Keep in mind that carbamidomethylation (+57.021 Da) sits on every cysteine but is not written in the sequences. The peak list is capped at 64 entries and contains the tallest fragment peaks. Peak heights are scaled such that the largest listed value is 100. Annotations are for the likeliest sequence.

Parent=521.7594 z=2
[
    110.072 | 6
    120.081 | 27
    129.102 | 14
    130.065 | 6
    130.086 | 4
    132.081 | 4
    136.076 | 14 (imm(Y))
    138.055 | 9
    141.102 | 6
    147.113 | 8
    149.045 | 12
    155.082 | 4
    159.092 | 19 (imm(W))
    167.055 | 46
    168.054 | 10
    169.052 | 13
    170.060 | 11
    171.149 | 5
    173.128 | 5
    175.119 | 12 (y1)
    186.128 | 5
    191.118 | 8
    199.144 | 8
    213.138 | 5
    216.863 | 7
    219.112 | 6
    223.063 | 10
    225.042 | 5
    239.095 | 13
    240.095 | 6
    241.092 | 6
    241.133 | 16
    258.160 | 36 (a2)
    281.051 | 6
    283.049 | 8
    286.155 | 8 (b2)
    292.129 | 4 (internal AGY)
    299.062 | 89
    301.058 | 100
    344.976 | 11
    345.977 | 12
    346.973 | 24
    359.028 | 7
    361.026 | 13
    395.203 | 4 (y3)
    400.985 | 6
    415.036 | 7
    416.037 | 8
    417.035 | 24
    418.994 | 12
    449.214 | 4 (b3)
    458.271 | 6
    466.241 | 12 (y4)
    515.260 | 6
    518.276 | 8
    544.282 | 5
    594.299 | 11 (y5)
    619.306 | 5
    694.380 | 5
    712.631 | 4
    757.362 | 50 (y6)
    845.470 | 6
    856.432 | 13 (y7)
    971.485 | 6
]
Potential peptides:
* WVYQAGYR, probability 0.99
Chemical formula: C50H67N13O12; Theoretical neutral mass: 1041.5032 Da; Bond coverage: 6 of 7; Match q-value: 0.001; Protein match: Complex III subunit 7 (A0A0F7SV59); Position in protein: 33-40; Species: Phaffia rhodozyma; Measured neutral mass: 1041.504 Da; Specificity: one end was not made by the enzyme; Stretches of unproven order: G6-Y7

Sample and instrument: Sample species: Phaffia rhodozyma. Recorded for this sample: strain: CBS 6938; material: cells; time: 12 h culture; extract: K-ε-GG ubiquitin remnant peptide enrichment. Proteins were cut into peptides with trypsin. MS2 spectra: HCD, acquired on Q Exactive HF-X.